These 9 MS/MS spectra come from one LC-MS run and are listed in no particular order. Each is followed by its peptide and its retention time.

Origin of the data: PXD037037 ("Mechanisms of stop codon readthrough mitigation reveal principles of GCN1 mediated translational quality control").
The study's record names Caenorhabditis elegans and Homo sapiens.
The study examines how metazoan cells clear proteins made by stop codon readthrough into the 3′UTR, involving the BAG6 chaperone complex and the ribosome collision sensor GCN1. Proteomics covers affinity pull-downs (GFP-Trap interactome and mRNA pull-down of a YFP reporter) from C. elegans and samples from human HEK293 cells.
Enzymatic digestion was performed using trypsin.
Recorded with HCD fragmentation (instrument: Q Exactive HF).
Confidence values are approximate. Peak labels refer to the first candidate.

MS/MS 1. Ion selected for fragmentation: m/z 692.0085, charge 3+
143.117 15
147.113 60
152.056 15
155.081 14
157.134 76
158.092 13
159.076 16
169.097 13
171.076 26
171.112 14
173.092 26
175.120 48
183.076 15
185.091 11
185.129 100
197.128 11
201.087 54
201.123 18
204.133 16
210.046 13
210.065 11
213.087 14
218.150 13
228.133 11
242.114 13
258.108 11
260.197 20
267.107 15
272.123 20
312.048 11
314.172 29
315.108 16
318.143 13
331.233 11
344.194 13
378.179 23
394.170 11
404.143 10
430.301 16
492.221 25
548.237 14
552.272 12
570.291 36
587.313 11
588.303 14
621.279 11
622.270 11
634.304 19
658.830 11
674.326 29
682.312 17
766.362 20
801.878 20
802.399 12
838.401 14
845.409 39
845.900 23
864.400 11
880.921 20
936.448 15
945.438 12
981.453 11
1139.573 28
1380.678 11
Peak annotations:
147.113  y1 +K
260.197  y2 +I
331.233  y3 +A
430.301  y4 +V
658.830  y12++
766.362  y14++ +SQ
801.878  y15++ +A
845.409  y16++ +S
880.921  y17++ +A
945.438  y18++ +E
185.129  b2 +LA
314.172  b3 +E
936.448  y18-H2O++
634.304  b13-H2O++
157.134  a2
272.123  internal AEA
Best hit: LAEASASQGNEARDEDVAIK, 99%
Elution time: 51.0 minutes

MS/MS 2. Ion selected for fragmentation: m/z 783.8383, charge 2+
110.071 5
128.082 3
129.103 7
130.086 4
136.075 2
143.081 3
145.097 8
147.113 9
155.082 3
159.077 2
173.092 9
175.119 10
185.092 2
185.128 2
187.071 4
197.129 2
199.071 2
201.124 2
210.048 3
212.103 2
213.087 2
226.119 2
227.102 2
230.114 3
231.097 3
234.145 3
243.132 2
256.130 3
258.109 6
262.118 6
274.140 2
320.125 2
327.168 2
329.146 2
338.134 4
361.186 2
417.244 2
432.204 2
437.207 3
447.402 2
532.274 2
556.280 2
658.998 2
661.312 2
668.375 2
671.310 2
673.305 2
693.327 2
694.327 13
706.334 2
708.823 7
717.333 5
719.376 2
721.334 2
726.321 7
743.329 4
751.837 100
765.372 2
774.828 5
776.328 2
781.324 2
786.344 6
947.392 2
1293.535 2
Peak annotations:
175.119  y1 +R
781.324  y6
726.321  y13++
187.071  b2 +DA
258.109  b3 +A
329.146  b4 +A
556.280  b6 +AR
671.310  b7 +D
786.344  b8 +D
717.333  y6-CH4SO
947.392  y8-CH4SO
694.327  y13-CH4SO++
159.077  a2
230.114  a3
751.837  p-CH4SO++
774.828  p-H2O++
Best hit: DAAAARDDAM(+15.99)EC(+57.02)VR, 99%
Elution time: 28.7 minutes

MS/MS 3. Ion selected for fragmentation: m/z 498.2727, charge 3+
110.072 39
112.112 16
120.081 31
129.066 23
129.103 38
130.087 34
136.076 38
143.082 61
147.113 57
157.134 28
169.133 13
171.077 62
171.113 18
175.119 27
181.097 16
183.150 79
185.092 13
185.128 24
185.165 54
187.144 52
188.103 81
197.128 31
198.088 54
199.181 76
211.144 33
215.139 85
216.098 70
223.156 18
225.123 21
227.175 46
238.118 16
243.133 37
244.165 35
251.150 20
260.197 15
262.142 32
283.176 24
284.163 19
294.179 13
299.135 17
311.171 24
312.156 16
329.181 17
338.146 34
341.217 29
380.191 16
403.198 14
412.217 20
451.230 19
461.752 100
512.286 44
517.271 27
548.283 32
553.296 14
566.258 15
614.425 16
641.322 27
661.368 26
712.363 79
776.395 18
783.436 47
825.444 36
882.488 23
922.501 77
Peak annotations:
147.113  y1 +K
262.142  y2 +D
512.286  y4 +HI
641.322  y5 +E
712.363  y6 +A
825.444  y7 +L
922.501  y8 +P
461.752  y8++
216.098  b2 +NT
329.181  b3 +I
129.103  y1-H2O
130.087  y1-NH3
517.271  y9-H2O++
198.088  b2-H2O
311.171  b3-H2O
312.156  b3-NH3
553.296  b5-H2O
188.103  a2
338.146  internal AEH
380.191  internal EHI
451.230  internal LAEH
548.283  internal PLAEH
661.368  internal PLAEHI
110.072  Imm-H
Best hit: NTILEPLAEHIDK, 99%
Elution time: 102.3 minutes

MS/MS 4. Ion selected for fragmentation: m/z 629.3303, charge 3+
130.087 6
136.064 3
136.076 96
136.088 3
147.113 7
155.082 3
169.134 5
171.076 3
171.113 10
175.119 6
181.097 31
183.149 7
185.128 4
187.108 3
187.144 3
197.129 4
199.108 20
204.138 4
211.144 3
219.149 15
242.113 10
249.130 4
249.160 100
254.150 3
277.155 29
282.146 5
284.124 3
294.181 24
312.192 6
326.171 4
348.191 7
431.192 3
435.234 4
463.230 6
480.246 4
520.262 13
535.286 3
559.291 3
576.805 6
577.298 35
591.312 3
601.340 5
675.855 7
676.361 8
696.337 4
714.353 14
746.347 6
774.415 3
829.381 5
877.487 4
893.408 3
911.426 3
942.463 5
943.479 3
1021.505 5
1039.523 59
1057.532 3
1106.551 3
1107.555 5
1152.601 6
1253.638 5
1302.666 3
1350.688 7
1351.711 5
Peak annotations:
147.113  y1 +K
294.181  y2 +F
480.246  y4 +GE
577.298  y5 +P
714.353  y6 +H
829.381  y7 +D
942.463  y8 +L
1039.523  y9 +P
520.262  y9++
1152.601  y10 +L
576.805  y10++
1253.638  y11 +T
1350.688  y12 +P
675.855  y12++
277.155  b2 +YI
348.191  b3 +A
130.087  y1-NH3
559.291  y5-H2O
696.337  y6-H2O
463.230  y8-NH3++
1021.505  y9-H2O
249.160  a2
155.082  internal PG
171.113  internal TP-CO
181.097  internal TP-H2O
183.149  internal LP-CO
185.128  internal IA
199.108  internal TP
211.144  internal LP
284.124  internal PGE
312.192  internal PTL
326.171  internal PLD
431.192  internal PGEF
136.076  Imm-Y
676.361  y12++ isotope
Best hit: YIASTPTLPLDHPGEFK, 99%
Elution time: 114.3 minutes

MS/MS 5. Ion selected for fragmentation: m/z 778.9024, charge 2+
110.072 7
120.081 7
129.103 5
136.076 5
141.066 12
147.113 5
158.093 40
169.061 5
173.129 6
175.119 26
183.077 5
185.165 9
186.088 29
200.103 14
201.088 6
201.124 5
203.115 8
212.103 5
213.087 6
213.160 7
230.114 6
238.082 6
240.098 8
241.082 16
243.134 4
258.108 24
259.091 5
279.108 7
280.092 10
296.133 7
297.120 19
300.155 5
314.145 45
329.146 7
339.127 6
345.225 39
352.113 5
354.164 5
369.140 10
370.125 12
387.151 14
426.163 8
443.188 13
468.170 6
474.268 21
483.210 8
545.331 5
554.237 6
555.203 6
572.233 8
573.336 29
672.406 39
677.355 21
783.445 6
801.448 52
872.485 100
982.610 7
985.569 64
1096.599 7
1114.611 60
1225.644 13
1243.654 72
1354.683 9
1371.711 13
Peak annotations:
175.119  y1 +R
345.225  y3 +GL
474.268  y4 +E
573.336  y5 +V
672.406  y6 +V
801.448  y7 +E
872.485  y8 +A
985.569  y9 +L
1114.611  y10 +E
1243.654  y11 +E
1371.711  y12 +Q
186.088  b2 +NA
314.145  b3 +Q
443.188  b4 +E
572.233  b5 +E
1096.599  y10-H2O
1225.644  y11-H2O
1354.683  y12-NH3
677.355  y12-H2O++
169.061  b2-NH3
296.133  b3-H2O
297.120  b3-NH3
426.163  b4-NH3
555.203  b5-NH3
158.093  a2
183.077  internal AE-H2O
200.103  internal AQ
201.088  internal AE
230.114  internal QE-CO
240.098  internal QE-H2O
241.082  internal EE-H2O
243.134  internal EL
258.108  internal QE
259.091  internal EE
300.155  internal AEV
329.146  internal AQE
369.140  internal QEE-H2O
387.151  internal QEE
Best hit: NAQEELAEVVEGLR, 99%
Elution time: 141.5 minutes

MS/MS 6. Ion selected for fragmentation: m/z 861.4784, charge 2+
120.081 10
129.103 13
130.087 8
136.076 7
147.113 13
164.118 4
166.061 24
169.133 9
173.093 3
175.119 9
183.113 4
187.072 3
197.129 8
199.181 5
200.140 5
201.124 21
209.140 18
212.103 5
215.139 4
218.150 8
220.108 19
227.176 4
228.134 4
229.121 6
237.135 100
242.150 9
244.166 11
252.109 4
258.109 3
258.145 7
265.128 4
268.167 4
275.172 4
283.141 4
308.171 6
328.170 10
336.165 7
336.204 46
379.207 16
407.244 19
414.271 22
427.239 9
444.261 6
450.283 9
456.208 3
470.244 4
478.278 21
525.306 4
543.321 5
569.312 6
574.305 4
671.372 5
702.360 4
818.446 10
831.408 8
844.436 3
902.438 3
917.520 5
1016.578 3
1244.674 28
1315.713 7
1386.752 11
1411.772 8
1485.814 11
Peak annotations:
147.113  y1 +K
218.150  y2 +A
414.271  y4 +PV
543.321  y5 +E
671.372  y6 +Q
818.446  y7 +F
917.520  y8 +V
1016.578  y9 +V
1244.674  y11 +PM
1315.713  y12 +A
1386.752  y13 +A
1485.814  y14 +V
237.135  b2 +VH
336.204  b3 +V
407.244  b4 +A
478.278  b5 +A
129.103  y1-H2O
130.087  y1-NH3
200.140  y2-H2O
201.124  y2-NH3
525.306  y5-H2O
209.140  a2
450.283  a5
169.133  internal PV-CO
197.129  internal PV
242.150  internal VAA
258.109  internal QE
268.167  internal PVA
308.171  internal HVA
328.170  internal PMV
379.207  internal HVAA
427.239  internal PMVV
574.305  internal PMVVF
120.081  Imm-F
Best hit: VHVAAPMVVFQEPVAK, 99%
Elution time: 115.4 minutes

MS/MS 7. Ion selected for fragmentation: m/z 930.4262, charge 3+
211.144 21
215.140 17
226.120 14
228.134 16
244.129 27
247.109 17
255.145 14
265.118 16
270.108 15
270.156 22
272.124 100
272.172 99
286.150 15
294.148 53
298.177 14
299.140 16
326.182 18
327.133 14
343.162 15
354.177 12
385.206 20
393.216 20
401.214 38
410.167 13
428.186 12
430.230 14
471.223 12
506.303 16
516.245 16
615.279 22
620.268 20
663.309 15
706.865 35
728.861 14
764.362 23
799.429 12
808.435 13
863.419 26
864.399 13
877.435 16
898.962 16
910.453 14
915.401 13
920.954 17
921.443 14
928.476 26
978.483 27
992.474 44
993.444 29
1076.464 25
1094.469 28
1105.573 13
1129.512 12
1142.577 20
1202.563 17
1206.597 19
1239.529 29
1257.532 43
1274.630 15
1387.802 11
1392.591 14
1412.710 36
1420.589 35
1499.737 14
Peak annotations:
294.148  y2 +M(+15.99)K
393.216  y3 +V
506.303  y4 +L
863.419  y7 +NDQ
992.474  y8 +E
1105.573  y9 +I
1206.597  y10 +T
228.134  b2 +LN
343.162  b3 +D
864.399  b8
993.444  b9 +E
1094.469  b10 +T
1257.532  b11 +Y
1420.589  b12 +Y
799.429  y7-CH4SO
928.476  y8-CH4SO
1076.464  b10-H2O
1239.529  b11-H2O
620.268  b11-H2O++
327.133  internal NDP
471.223  internal NDQL
Best hit: LNDPEHSAETYYYTIENDQLVM(+15.99)K, 99%
Elution time: 124.5 minutes

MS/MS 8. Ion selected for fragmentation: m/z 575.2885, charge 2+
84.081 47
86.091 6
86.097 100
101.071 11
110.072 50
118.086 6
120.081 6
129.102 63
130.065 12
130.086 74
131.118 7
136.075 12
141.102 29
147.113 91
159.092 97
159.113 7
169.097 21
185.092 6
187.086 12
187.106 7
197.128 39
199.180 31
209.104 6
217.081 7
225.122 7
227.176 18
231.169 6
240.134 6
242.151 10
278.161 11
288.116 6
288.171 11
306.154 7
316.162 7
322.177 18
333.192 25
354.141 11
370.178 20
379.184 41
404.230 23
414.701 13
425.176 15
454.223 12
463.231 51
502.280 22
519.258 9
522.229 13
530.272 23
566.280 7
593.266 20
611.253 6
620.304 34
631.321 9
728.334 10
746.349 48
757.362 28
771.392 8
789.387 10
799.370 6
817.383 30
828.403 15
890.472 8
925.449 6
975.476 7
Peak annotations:
147.113  y1 +K
333.192  y2 +W
404.230  y3 +A
519.258  y4 +D
620.304  y5 +T
757.362  y6 +H
379.184  y6++
828.403  y7 +A
414.701  y7++
925.449  y8 +P
463.231  y8++
225.122  b2 +(-17.03)-QL
322.177  b3 +P
530.272  b5 +AH
631.321  b6 +T
316.162  b6++
746.349  b7 +D
817.383  b8 +A
129.102  y1-H2O
130.086  y1-NH3
370.178  y6-H2O++
454.223  y8-H2O++
728.334  b7-H2O
799.370  b8-H2O
197.128  a2
502.280  a5
789.387  a8
566.280  p-H2O++
141.102  internal PA-CO
169.097  internal PA
209.104  internal AH
217.081  internal TD
288.116  internal TDA
306.154  internal PAH
354.141  internal HTD
425.176  internal AHTD
522.229  internal PAHTD
593.266  internal PAHTDA
84.081  Imm-K-NH3
86.097  Imm-L/I
101.071  Imm-Q
110.072  Imm-H
159.092  Imm-W
Best hit: (-17.03)-QLPAHTDAWK, 99%
Elution time: 78.6 minutes

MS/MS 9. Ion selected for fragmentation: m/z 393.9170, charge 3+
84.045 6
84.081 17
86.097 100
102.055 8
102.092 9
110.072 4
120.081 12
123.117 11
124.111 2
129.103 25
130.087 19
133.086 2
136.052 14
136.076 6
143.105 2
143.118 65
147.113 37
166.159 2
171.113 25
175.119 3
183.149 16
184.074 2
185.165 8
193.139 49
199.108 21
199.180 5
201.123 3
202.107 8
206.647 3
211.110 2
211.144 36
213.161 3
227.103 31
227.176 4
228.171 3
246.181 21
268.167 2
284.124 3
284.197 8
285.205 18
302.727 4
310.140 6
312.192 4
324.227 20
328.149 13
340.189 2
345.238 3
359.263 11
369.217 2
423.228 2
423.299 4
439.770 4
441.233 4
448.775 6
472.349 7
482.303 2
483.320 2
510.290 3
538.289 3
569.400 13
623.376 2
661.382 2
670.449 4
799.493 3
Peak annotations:
147.113  y1 +K
246.181  y2 +V
359.263  y3 +I
472.349  y4 +L
569.400  y5 +P
285.205  y5++
670.449  y6 +T
799.493  y7 +E
448.775  y8++ +P
171.113  b2 +GL
284.197  b3 +L
510.290  b5 +PE
129.103  y1-H2O
130.087  y1-NH3
228.171  y2-H2O
439.770  y8-H2O++
143.118  a2
183.149  internal LP-CO
185.165  internal IV-CO
199.108  internal TP
199.180  internal LL-CO
211.144  internal LP
213.161  internal IV
227.103  internal PE
227.176  internal LL
310.140  internal PET-H2O
312.192  internal TPL
324.227  internal LLP
328.149  internal PET
340.189  internal LPE
423.299  internal PLIV
441.233  internal LPET
538.289  internal PETPL
84.045  Imm-E-H2O
84.081  Imm-K-NH3
86.097  Imm-L/I
102.055  Imm-E
Best hit: GLLPETPLIVK, 99%
Elution time: 138.6 minutes